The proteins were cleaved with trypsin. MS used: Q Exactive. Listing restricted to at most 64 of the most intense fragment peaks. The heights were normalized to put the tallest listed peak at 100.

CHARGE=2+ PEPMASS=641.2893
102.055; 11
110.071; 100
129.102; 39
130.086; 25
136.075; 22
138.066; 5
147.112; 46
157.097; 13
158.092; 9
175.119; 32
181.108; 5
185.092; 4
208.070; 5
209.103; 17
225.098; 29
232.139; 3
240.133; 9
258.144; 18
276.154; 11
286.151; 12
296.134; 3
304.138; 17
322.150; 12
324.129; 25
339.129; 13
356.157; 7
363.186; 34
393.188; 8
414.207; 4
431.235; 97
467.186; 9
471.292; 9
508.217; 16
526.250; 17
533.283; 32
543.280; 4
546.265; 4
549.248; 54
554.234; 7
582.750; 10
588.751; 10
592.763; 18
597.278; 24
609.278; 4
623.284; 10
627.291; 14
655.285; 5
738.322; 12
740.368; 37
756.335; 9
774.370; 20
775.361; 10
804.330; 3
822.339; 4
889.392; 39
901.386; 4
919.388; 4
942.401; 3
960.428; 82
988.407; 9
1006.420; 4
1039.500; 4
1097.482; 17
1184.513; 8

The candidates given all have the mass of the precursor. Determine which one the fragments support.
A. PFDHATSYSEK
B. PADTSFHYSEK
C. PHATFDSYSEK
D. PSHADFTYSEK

PSHADFTYSEK, listed as D.

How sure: 0.99
Fragment matches:
imm(E) 102.055
imm(H) 110.071
y1-H2O 129.102
y1-NH3 130.086
imm(Y) 136.075
y1 147.112
a2 157.097
int HA-CO 181.108
b2 185.092
int HA 209.103
int SH 225.098
y2-H2O 258.144
y2 276.154
int SHA 296.134
b3-H2O 304.138
b3 322.150
int HAD 324.129
y3 363.186
b4 393.188
b5 508.217
y4 526.250
y9 2+ 549.248
y10 2+ 592.763
y5-H2O 609.278
y5 627.291
b6 655.285
b7-H2O 738.322
b7 756.335
y6 774.370
y7 889.392
b8-H2O 901.386
b8 919.388
y8 960.428
b9-H2O 988.407
b9 1006.420
y9 1097.482
y10 1184.513